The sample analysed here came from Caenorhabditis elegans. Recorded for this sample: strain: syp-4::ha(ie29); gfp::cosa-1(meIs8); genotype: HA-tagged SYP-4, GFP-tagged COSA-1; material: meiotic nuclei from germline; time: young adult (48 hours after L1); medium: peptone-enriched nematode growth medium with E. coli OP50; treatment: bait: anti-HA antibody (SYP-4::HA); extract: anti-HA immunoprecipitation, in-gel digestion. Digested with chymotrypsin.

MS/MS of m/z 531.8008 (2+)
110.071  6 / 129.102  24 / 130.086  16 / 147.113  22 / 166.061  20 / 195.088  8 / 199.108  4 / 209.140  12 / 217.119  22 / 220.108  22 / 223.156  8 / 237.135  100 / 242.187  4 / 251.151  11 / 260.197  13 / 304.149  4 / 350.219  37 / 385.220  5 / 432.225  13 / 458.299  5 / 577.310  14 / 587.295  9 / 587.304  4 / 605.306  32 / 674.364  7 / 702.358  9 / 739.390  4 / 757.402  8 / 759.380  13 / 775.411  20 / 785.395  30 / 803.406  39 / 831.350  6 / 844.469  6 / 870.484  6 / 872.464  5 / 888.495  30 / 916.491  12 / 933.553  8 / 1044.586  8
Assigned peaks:
803.406,b7+
605.306,b5+
888.495,a8+
785.395,b7-H2O+
129.102,y1-H2O+
147.113,y1+
775.411,a7+
130.086,y1-NH3+
577.310,a5+
260.197,y2+
916.491,b8+
702.358,b6+
587.295,b5-H2O+
933.553,y8+
674.364,a6+
385.220,b3+
458.299,y4+
242.187,y2-H2O+
Best match: EVRGYPTLK
Match confidence: 99%
Modifications: none
Molecular formula: C48H79N13O14
Monoisotopic mass: 1061.5869 Da
Precursor mass error: +0.1 ppm
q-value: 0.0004
Species: Caenorhabditis elegans
Precursor neutral mass: 1061.587 Da
Termini: one end was not made by the enzyme
Order taken from the database: V2-R3, G4-Y5